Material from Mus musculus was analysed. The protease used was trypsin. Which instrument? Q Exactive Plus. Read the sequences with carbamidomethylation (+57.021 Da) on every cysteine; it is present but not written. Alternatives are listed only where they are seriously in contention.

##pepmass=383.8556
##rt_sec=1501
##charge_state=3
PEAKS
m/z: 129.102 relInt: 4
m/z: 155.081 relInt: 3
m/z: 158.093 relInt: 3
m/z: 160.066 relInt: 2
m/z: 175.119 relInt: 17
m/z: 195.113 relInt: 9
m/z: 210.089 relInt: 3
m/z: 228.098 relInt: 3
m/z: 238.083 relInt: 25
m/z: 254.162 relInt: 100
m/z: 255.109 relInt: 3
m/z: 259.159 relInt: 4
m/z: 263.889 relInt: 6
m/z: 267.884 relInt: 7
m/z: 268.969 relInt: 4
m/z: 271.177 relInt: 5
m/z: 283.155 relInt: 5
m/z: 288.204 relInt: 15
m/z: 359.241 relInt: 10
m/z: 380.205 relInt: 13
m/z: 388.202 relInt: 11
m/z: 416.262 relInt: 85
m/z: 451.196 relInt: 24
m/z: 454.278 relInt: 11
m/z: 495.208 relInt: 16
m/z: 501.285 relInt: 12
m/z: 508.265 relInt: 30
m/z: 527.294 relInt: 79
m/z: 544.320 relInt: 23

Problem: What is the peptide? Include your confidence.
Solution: RPS(+79.97)GQQGALR, probability 99%

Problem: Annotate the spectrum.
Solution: 158.09 (y1-NH3), 175.12 (y1), 254.16 (b2), 271.18 (y2-NH3), 288.20 (y2), 359.24 (y3), 380.21 (b4-H3PO4), 416.26 (y4), 508.27 (b5-H3PO4), 527.29 (y5-NH3), 544.32 (y5)

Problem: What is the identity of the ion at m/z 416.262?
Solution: That's y4 at m/z 416.262, in other words the last 4 residues (GALR), charge 1+.